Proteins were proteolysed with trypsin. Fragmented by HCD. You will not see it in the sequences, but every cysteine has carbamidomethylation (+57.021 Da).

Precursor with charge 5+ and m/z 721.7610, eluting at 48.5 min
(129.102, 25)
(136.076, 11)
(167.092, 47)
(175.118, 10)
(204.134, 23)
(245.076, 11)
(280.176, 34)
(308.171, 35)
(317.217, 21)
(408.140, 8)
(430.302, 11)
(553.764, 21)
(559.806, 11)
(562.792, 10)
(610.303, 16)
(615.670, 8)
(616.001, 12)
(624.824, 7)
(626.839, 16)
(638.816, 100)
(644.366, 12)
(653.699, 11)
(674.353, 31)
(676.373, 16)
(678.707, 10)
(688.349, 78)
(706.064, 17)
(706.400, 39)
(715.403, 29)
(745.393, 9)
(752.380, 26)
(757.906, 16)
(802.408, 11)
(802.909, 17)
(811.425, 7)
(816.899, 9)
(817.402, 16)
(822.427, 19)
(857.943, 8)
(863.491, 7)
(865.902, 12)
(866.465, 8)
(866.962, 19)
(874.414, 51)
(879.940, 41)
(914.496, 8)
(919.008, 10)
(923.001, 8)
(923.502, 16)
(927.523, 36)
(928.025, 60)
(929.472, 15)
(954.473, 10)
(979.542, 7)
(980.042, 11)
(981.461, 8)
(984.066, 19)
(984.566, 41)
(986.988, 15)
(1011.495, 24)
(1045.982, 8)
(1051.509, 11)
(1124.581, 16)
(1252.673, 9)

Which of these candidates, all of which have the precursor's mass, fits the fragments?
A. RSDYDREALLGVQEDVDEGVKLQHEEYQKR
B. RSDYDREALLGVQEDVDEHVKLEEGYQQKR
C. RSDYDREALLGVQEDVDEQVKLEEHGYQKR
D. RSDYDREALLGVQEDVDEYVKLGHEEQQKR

The answer is D. Matches (b and y ions) = 16 for A, 16 for B, 16 for C and 23 for D.

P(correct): 99%
Assigned peaks: 136.076 [imm Y], 175.118 [y1+], 245.076 [int(ED)], 308.171 [int(LGH)], 408.140 [int(DEY)], 553.764 [b9++], 562.792 [y9++], 610.303 [b10++], 626.839 [y10++], 638.816 [b11++], 676.373 [y11++], 688.349 [b12++], 752.380 [b13++], 757.906 [y12++], 816.899 [b14++], 817.402 [b14++ 13C], 822.427 [y13++], 865.902 [b15-NH3++], 874.414 [b15++], 879.940 [y14++], 929.472 [y15++], 954.473 [y7+], 981.461 [b17++], 986.988 [y16++], 1011.495 [y8+], 1045.982 [b18++], 1051.509 [y17++], 1124.581 [y9+], 1252.673 [y10+]